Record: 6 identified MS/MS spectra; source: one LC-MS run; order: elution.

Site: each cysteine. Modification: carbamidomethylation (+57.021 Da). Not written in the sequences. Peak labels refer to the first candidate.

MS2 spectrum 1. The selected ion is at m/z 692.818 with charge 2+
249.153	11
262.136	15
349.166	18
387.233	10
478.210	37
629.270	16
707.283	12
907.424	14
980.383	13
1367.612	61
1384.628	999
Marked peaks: 262.14 is y2 +DK, 349.17 is y3 +S, 478.21 is y4 +E, 707.28 is y6 +ND, 980.38 is y8 +SW, 907.42 is b7, 387.23 is b3-18, 1384.63 is precursor
ID: KLYSWNDESDK (confidence 90%)

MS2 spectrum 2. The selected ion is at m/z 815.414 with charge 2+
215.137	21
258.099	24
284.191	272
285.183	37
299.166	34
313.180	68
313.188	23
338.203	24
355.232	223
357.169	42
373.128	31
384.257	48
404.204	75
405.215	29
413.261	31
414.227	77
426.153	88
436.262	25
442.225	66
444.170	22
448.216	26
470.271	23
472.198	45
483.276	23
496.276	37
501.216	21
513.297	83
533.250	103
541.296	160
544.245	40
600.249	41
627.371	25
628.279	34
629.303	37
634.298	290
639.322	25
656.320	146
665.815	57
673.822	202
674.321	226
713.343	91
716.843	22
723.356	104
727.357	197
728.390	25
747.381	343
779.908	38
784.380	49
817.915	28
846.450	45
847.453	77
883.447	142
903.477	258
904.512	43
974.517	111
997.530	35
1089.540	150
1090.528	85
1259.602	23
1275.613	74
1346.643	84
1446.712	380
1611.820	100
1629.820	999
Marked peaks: 404.20 is y4, 533.25 is y5 +E, 634.30 is y6 +T, 747.38 is y7 +L, 846.45 is y8 +V, 903.48 is y9 +G, 974.52 is y10 +A, 1089.54 is y11 +D, 1275.61 is y13 +GE, 1346.64 is y14 +A, 673.82 is y14^2, 723.36 is y15^2 +V, 779.91 is y16^2 +L, 284.19 is b3 +ALV, 355.23 is b4 +A, 541.30 is b6 +GE, 656.32 is b7 +D, 727.36 is b8 +A, 784.38 is b9 +G, 883.45 is b10 +V, 629.30 is y13-18^2, 513.30 is a6, 1629.82 is precursor, 215.14 is internal-LT, 674.32 is y14^2 M+1
ID: ALVAGEDAGVLTEEGAK (confidence 99%)

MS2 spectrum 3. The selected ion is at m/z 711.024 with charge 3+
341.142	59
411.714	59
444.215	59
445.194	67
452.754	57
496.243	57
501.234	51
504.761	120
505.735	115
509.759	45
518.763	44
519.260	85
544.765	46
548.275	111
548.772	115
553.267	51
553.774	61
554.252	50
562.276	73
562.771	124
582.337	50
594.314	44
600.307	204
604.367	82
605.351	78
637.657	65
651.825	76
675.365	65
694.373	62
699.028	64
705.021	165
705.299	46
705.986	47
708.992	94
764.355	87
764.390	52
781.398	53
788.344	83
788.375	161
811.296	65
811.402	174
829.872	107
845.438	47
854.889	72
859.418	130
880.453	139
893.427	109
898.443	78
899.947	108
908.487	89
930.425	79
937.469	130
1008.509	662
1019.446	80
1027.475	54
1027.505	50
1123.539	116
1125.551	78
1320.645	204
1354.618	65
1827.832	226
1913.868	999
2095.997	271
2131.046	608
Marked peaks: 604.37 is y6, 764.39 is y7 +C, 1008.51 is y9 +PF, 504.76 is y9^2, 548.28 is y10^2 +S, 1320.65 is y12 +PQ, 444.22 is b4, 600.31 is b5 +R, 811.40 is b7 +PN, 518.76 is b9^2 +PQ, 1123.54 is b10 +S, 562.28 is b10^2, 764.36 is b13^2 +PFC, 496.24 is y9-17^2, 651.83 is y12-18^2, 899.95 is y16-17^2, 509.76 is b9-18^2, 553.27 is b10-18^2, 553.77 is b10-17^2, 705.02 is precursor-18^3, 2131.05 is precursor, 548.77 is y10^2 M+1
ID: SDLQRPNPQSPFCVASSLK (confidence 90%)

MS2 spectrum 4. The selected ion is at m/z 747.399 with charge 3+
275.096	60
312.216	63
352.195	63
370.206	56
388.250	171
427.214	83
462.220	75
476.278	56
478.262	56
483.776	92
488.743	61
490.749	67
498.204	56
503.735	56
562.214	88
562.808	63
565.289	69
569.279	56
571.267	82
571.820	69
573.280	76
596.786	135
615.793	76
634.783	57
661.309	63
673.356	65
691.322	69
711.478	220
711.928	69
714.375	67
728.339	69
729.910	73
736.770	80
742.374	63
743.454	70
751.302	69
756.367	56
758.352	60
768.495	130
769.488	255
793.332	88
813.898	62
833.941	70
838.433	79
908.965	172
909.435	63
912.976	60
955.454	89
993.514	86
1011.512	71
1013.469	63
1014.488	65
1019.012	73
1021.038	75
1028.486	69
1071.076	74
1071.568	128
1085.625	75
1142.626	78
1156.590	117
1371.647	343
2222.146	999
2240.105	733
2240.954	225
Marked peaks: 388.25 is y3 +LQK, 711.48 is y6 +PII, 768.50 is y7 +G, 1085.63 is y10 +TDT, 1142.63 is y11 +G, 571.82 is y11^2, 1071.08 is y21^2, 714.38 is y21^3, 1371.65 is b14, 813.90 is b17^2 +TGP, 483.78 is y9-18^2, 569.28 is b12-18^2, 756.37 is b16-18^2
ID: VTGATVHFVDAGTDTGPIILQK (confidence 90%)

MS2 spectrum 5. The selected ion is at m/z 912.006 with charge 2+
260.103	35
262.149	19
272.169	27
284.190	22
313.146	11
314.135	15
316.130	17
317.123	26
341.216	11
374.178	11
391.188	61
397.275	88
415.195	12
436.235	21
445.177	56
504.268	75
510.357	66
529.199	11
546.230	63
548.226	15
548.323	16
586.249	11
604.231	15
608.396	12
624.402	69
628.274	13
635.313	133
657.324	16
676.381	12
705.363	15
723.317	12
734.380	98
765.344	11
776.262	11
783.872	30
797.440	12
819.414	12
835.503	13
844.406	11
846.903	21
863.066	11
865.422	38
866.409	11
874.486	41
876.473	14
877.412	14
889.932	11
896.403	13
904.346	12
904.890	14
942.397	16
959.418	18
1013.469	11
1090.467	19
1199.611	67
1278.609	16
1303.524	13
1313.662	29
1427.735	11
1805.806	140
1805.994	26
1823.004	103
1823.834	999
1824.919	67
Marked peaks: 272.17 is y2 +PR, 548.32 is y4 +LY, 676.38 is y6 +GA, 874.49 is y8 +PT, 1199.61 is y11 +PNN, 1313.66 is y12 +N, 657.32 is y12^2, 397.28 is b4, 510.36 is b5 +I, 624.40 is b6 +N, 835.50 is b8 +PN, 705.36 is y13-17^2, 1823.00 is precursor
ID: AIVIINPNNPTGALYPR (confidence 99%)
Likely co-fragmented peptide: MQGQTGENLMVMLESR, charge 2, m/z 912.42; its peaks: 260.10 is b2, 262.15 is y2, 546.23 is b5, 635.31 is y5, 734.38 is y6, 865.42 is y7, 959.42 is b9, 1090.47 is b10, 1278.61 is y11

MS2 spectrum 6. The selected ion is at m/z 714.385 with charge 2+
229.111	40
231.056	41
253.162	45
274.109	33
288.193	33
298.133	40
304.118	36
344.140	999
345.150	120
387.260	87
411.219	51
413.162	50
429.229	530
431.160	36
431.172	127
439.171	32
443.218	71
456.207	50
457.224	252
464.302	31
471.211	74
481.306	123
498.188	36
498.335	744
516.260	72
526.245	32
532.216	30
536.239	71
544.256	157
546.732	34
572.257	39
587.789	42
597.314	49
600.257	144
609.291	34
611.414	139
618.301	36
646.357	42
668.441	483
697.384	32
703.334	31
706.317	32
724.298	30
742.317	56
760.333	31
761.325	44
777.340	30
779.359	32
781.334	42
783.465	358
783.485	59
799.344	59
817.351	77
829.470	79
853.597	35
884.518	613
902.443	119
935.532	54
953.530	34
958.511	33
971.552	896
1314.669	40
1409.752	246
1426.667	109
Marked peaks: 498.34 is y4, 611.41 is y5 +L, 668.44 is y6 +G, 783.47 is y7 +D, 884.52 is y8 +T, 971.55 is y9 +S, 1314.67 is y12 +DDI, 344.14 is b3 +LDD, 457.22 is b4 +I, 544.26 is b5 +S, 760.33 is b7 +TD, 817.35 is b8 +G, 481.31 is y4-17, 953.53 is y9-18, 526.25 is b5-18, 742.32 is b7-18, 799.34 is b8-18, 429.23 is a4, 516.26 is a5, 431.17 is internal-DDIS
ID: LDDISTDGLPLIR (confidence 99%)

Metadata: The digest was prepared with trypsin.